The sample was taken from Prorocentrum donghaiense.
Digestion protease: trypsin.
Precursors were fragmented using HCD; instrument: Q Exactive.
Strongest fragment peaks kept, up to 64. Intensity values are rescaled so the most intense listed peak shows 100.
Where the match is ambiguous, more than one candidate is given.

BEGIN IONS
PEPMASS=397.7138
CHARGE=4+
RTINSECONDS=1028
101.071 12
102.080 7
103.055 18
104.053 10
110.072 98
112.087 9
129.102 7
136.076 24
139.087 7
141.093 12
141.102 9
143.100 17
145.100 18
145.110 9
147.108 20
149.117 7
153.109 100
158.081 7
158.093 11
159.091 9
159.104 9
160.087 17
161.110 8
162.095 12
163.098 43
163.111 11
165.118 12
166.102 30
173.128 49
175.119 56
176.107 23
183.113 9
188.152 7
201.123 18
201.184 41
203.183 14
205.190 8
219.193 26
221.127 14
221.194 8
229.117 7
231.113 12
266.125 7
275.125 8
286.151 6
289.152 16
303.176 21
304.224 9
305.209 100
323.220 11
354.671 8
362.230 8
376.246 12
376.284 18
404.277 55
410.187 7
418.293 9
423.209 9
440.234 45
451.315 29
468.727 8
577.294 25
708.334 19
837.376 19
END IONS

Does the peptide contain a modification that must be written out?
Yes, the peptide has an iTRAQ 8-plex tag on the N-terminus.

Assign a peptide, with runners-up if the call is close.
1. [+304.2054]-VFTVEMHHQR (prob. 99%)

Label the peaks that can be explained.
110.072 immonium H
175.119 y1
404.277 b1
440.234 y3
577.294 y4
303.176 y2
708.334 y5
837.376 y6
376.284 a1
289.152 y4++
101.071 immonium Q
158.093 y1-NH3
104.053 immonium M
423.209 y3-NH3
112.087 immonium R-NH3
354.671 y5++
468.727 y7++
410.187 y6-H2O++
286.151 y2-NH3

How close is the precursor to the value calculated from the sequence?
With a calculated m/z of 397.7146, the error comes to -2.1 ppm.

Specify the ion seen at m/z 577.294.
The peak at m/z 577.294 is the ion y4, which here means the last 4 residues (HHQR), charge 1+.

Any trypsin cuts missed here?
Count: 0.

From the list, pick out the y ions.
y1, y2, y3, y4, y5, y6 and y7.